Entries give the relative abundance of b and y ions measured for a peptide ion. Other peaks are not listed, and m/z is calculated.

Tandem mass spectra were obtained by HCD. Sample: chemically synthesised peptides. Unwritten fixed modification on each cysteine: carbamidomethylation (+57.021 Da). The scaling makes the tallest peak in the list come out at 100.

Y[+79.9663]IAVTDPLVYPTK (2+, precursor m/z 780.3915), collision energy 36
357.1210|100 <b2>;508.2766|86 <y4>;345.2133|82 <y3>;817.4818|60 <y7>;428.1581|47 <b3>;1033.5564|22 <y9>;147.1128|16 <y1>;1203.6620|16 <y11>
248.1605|14 <y2>;607.3450|13 <y5>;1132.6249|11 <y10>;932.5088|8 <y8>;409.2445|3 <y7^2+>

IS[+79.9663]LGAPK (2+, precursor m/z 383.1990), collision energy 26
244.1656|100 <y2>;652.3066|42 <y6>;372.2242|39 <y4>;485.3082|31 <y5>;281.0897|13 <b2>;147.1128|8 <y1>;315.2027|7 <y3>;451.1952|2 <b4>
522.2324|2 <b5>

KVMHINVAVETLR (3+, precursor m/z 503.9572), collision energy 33
617.3617|100 <y5>;688.3988|95 <y6>;518.2933|66 <y4>;362.2021|52 <b6^2+>;496.2701|33 <b4>;901.5101|32 <y8>;389.2507|26 <y3>;787.4672|25 <y7>
411.7364|23 <b7^2+>;175.1190|18 <y1>;723.3970|15 <b6>;447.2549|14 <b8^2+>;893.5026|10 <b8>;576.3302|9 <y10^2+>;609.3541|9 <b5>;1014.5942|9 <y9>
822.4655|7 <b7>;288.2030|5 <y2>;691.3846|5 <y12^2+>;305.1807|4 <b5^2+>;641.8505|4 <y11^2+>;248.6387|3 <b4^2+>;309.1845|3 <y5^2+>;359.2112|3 <b3>

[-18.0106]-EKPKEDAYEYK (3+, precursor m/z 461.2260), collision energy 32
310.1761|100 <y2>;571.7719|69 <y9^2+>;240.1343|65 <b2>;147.1128|44 <y1>;602.2820|39 <y4>;917.3887|26 <y7>;439.2187|25 <y3>;673.3192|25 <y5>
523.2455|24 <y8^2+>;355.1794|20 <b6^2+>;788.3461|20 <y6>;780.3887|19 <b7>;337.1870|11 <b3>;594.3246|10 <b5>;1045.4836|10 <y8>;390.6980|9 <b7^2+>
709.3515|9 <b6>;943.4520|9 <b8>;1072.4945|9 <b9>;301.6447|8 <y4^2+>;297.6659|7 <b5^2+>;465.2820|6 <b4>;472.2296|5 <b8^2+>;536.7509|4 <b9^2+>
233.1446|2 <b4^2+>

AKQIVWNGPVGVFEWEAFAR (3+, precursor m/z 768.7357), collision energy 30
1055.4945|100 <y8>;779.3835|76 <y6>;908.4261|64 <y7>;1211.5844|56 <y10>;897.4941|39 <b8>;464.2616|34 <y4>;593.3042|34 <y5>;840.4727|25 <b7>
704.3564|20 <y12^2+>;1150.6367|16 <b11>;1154.5629|16 <y9>;246.1561|15 <y2>;175.1190|14 <y1>;1249.7052|14 <b12>;575.8220|13 <b11^2+>;497.7771|12 <b9^2+>
393.2245|11 <y3>;732.8671|10 <y13^2+>

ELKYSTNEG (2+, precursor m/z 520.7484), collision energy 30
798.3629|100 <y7>;205.0819|61 <y2>;836.4149|61 <b7>;243.1339|32 <b2>;319.1248|32 <y3>;534.2922|29 <b4>;722.3719|29 <b6>;621.3243|25 <b5>
371.2289|14 <b3>;456.2271|14 <y8^2+>;420.1725|11 <y4>;911.4469|11 <y8>;418.7111|7 <b7^2+>;483.2324|7 <b8^2+>;670.2679|7 <y6>;507.2045|4 <y5>